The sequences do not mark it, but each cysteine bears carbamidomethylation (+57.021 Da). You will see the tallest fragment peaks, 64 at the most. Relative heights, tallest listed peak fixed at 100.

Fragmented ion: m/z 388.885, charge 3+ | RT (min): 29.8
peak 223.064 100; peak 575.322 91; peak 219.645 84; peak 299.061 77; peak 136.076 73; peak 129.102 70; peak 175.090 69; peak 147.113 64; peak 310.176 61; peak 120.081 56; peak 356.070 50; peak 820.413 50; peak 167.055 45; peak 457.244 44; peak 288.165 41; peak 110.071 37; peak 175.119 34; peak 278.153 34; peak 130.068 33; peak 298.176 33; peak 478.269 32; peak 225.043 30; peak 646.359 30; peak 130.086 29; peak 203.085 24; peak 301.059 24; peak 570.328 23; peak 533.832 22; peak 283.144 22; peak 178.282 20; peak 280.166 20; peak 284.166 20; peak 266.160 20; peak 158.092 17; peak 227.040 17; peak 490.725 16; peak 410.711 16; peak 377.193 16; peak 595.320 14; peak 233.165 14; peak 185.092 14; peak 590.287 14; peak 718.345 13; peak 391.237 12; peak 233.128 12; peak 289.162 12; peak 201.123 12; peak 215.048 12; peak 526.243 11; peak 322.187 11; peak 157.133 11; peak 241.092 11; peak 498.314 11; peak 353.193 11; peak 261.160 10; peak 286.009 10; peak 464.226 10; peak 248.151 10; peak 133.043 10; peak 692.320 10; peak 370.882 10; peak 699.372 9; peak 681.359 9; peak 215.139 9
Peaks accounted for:
  147.113 y1
  310.176 y2
  457.244 y3
  570.328 y4
  699.372 y5
  266.160 b2
  353.193 b3
  595.320 b5
  129.102 y1-H2O
  130.086 y1-NH3
  681.359 y5-H2O
  248.151 b2-H2O
  289.162 b5-H2O++
  110.071 imm(H)
  120.081 imm(F)
  136.076 imm(Y)
Plausible peptides:
  HKSIELFYK (99%)
Mods: none
Elemental formula: C56H85N13O14
Bond coverage: 7 of 8
Source protein: DNA-dependent protein kinase catalytic subunit (PRKDC, P78527)
Residues: 1185-1193
Taxon: Homo sapiens
Measured neutral mass: 1163.633 Da
Order not fixed by the main ion series: H1-K2

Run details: Sample: Homo sapiens. The sample: strain: U2OS; material: cells; genotype: overexpression of TMEM55B-GFP; extract: GFP immunoprecipitation, gel bands. Peptides were produced with trypsin as the protease. Data were collected with HCD fragmentation on Orbitrap Fusion Lumos.